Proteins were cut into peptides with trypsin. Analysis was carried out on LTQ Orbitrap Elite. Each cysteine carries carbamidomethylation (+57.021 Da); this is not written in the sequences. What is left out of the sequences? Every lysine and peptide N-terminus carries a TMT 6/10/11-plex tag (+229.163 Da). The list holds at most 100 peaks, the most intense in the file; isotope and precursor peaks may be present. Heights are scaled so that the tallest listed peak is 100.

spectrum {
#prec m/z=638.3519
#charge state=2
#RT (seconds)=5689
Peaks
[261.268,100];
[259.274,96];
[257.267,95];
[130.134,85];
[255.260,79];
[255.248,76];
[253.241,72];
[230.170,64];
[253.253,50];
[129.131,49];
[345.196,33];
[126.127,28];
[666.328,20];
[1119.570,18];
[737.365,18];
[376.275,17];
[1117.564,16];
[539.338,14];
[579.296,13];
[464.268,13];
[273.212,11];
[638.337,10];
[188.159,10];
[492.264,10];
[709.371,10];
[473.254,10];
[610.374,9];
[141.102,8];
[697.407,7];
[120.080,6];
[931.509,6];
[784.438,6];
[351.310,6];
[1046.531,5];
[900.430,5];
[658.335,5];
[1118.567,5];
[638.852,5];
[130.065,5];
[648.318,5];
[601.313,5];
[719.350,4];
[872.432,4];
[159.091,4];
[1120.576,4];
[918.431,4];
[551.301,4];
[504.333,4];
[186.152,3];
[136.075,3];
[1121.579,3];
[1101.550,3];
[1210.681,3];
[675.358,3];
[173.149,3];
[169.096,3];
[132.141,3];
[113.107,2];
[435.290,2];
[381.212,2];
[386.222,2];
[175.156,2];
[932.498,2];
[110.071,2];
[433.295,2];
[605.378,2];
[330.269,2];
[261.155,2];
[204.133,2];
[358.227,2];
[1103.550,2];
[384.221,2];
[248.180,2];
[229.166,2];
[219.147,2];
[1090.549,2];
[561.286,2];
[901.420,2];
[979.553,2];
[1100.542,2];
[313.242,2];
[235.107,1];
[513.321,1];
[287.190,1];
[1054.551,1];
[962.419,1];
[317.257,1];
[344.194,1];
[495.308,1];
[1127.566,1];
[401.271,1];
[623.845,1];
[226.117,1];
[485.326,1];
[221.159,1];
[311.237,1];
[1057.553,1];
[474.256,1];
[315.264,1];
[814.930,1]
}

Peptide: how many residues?
7 residues long.

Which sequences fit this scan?
DFSSAYK (near certain, 99%)

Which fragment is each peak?
120.080 F immonium; 126.127 tag reporter; 129.131 tag reporter; 130.134 tag reporter; 136.075 Y immonium; 230.170 tag ion; 345.196 b_1+; 376.275 y_1+; 464.268 a_2+; 492.264 b_2+; 539.338 y_2+; 551.301 a_3+; 561.286 b_3-H2O+; 579.296 b_3+; 610.374 y_3+; 638.337 a_4+; 648.318 b_4-H2O+; 666.328 b_4+; 697.407 y_4+; 709.371 a_5+; 719.350 b_5-H2O+; 737.365 b_5+; 784.438 y_5+; 872.432 a_6+; 900.430 b_6+; 931.509 y_6+

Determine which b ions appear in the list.
b1, b2, b3, b4, b5 and b6.

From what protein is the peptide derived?
3-hydroxyisobutyrate dehydrogenase (MGAL_10B085375, A0A8B6EHW7), residues 326 to 332.

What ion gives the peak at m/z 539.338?
m/z 539.338 represents y_2+, namely the last 2 residues (YK), charge 1+.